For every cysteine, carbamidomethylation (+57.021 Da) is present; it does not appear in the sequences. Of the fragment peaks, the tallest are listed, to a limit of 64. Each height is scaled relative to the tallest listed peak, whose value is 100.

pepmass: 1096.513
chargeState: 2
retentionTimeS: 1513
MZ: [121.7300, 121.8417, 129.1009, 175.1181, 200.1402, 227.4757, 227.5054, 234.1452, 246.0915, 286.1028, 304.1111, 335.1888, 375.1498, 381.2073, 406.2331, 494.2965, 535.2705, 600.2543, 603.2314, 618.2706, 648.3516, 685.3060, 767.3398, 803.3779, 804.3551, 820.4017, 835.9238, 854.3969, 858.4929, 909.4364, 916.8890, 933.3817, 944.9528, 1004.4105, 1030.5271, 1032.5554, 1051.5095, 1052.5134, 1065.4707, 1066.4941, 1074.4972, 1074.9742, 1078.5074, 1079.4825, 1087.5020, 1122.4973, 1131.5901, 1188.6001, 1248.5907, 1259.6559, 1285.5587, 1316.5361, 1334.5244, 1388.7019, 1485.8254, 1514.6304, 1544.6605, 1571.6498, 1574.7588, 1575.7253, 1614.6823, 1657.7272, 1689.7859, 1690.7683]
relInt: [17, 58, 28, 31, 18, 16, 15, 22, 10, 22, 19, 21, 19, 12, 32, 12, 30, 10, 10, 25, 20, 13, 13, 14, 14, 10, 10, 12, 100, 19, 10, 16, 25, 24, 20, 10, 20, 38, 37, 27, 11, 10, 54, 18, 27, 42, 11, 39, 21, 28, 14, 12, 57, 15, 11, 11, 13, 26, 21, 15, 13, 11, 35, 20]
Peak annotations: {"y2 +SK": 234.1452, "y3 +T": 335.1888, "y4 +A": 406.2331, "y5 +E": 535.2705, "y6 +L": 648.3516, "y8 +PL": 858.4929, "y10 +GD": 1030.5271, "y11 +T": 1131.5901, "y12 +G": 1188.6001, "y13 +A": 1259.6559, "y14 +E": 1388.7019, "y16 +GE": 1574.7588, "y17 +D": 1689.7859, "y18^2+ +K": 909.4364, "y19^2+ +A": 944.9528, "b3 +SSE": 304.1111, "b4 +A": 375.1498, "b6 +KD": 618.2706, "b9 +GEE": 933.3817, "b10 +A": 1004.4105, "b14": 1334.5244, "b16 +PL": 1544.6605, "b17 +L": 1657.7272, "y1-18": 129.1009, "b3-18": 286.1028, "b6-18": 600.2543, "b14-18": 1316.5361, "prec-18^2+": 1087.5020, "internal AK": 200.1402}
Best hit: SSEAKDGEEAGTGDPLLEATSK (99%)
PTMs: none
Formula: C89H146N24O40
Calculated monoisotopic mass: 2191.0128 Da
Matched intensity: 52%
Cleavages seen: 15 of 21
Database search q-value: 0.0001
From protein: Hsp90 co-chaperone Cdc37 (CDC37, Q5EAC6)
Residues: 350-371
Protein's organism: Bos taurus

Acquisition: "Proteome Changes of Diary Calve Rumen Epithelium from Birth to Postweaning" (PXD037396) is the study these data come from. Species of origin: Bos taurus. Experimental condition: strain: Holstein; material: rumen epithelium. Protein cleavage by trypsin. Mass spectrometer: Q Exactive HF. Fragmentation method: HCD.